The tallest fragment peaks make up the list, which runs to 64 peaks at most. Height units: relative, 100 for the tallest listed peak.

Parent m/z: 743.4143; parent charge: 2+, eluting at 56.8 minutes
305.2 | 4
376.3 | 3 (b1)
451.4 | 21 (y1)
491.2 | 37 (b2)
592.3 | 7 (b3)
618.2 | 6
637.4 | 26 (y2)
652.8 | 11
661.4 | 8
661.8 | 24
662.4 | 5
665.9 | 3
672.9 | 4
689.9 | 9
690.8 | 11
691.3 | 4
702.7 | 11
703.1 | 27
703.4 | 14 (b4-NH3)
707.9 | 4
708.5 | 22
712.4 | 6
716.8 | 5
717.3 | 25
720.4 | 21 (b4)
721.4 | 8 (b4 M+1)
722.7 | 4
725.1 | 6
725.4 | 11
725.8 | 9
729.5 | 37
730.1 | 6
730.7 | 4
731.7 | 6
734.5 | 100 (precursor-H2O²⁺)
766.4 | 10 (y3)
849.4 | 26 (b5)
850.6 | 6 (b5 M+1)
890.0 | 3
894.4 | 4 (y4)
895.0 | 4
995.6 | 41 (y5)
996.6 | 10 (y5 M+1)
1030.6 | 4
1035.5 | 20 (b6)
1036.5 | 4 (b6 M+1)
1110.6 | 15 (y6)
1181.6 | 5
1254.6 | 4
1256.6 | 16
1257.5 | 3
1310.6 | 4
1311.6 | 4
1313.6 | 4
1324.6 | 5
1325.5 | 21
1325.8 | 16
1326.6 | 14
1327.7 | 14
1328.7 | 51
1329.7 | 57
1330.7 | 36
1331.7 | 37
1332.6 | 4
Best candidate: [TMTpro]-ADTQEWK[TMTpro]
Conf.: 99%
Calculated mass: 1484.8120 Da; Matched intensity: 39%; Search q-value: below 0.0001; Taxon: Streptomyces formicae

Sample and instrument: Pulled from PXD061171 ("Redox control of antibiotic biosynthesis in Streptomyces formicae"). The sample originates from Streptomyces formicae. Experimental condition: material: whole-cell biomass; medium: SFM agar; time: 5 days growth. Enzyme: trypsin. Mass spectrometer: Orbitrap Eclipse. Fragmentation method: CID. MS2 resolution: low (0.5 m/z tolerance).